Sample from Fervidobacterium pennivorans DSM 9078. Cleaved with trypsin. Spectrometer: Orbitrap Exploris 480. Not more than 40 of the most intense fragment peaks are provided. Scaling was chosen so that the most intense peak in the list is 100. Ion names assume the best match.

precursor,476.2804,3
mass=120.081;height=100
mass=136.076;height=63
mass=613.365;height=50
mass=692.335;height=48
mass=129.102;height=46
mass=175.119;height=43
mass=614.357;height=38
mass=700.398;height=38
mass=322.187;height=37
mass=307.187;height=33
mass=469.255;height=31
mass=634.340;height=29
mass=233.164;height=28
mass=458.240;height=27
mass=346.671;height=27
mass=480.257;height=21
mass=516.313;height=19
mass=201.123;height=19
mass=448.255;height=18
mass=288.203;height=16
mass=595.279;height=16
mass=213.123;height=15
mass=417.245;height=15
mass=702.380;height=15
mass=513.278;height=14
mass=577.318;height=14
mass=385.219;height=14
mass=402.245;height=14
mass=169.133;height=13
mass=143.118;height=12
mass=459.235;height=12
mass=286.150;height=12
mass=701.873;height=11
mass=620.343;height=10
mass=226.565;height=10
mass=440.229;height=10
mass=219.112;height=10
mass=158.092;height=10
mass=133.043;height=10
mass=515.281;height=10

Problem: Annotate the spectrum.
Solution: y1 = 175.119 | y2 = 288.203 | y3 = 417.245 | y4 = 516.313 | y5 = 613.365 | y5++ = 307.187 | y6 = 700.398 | b5 = 515.281 | y1-NH3 = 158.092

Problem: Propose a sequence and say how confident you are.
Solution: AKISDVISPVELR, probability 98%

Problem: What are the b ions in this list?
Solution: b5.

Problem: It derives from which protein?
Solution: Amidohydrolase (Ferpe_0319, H9UAB7), residues 2 to 14.